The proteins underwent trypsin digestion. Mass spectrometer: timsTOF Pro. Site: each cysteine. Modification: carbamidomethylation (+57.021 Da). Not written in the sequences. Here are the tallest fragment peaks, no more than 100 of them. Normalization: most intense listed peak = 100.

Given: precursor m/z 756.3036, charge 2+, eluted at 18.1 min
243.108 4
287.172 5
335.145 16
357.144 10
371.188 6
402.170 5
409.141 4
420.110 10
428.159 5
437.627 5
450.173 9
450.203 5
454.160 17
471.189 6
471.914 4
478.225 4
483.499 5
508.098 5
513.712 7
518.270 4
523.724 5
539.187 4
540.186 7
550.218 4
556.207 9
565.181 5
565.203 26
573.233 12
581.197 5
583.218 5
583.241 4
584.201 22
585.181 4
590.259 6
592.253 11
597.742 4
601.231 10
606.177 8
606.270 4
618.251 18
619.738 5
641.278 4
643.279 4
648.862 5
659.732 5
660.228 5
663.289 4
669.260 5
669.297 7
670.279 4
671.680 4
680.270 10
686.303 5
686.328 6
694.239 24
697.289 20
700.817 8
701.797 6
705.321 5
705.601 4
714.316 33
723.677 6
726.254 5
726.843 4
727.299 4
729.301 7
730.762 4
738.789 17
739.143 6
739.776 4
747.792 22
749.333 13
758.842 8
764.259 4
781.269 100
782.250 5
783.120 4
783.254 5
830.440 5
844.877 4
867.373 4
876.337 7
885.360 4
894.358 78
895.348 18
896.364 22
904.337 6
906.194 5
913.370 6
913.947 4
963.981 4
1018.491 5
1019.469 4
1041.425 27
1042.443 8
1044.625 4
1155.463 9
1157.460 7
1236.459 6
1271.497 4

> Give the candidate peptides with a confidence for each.
GNANNFLSEN[+0.9840]DCR (prob. 99%)

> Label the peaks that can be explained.
243.108 = b_3+ | 335.145 = y_2+ | 357.144 = b_4+ | 450.173 = y_3+ | 454.160 = b_5-NH3+ | 471.189 = b_5+ | 565.203 = y_4+ | 590.259 = a_6+ | 601.231 = b_6-NH3+ | 618.251 = b_6+ | 694.239 = y_5+ | 714.316 = b_7-NH3+ | 747.792 = precursor-NH3++ | 764.259 = y_6-NH3+ | 781.269 = y_6+ | 876.337 = y_7-H2O+ | 894.358 = y_7+ | 1041.425 = y_8+ | 1155.463 = y_9+

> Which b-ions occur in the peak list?
b3, b4, b5 and b6.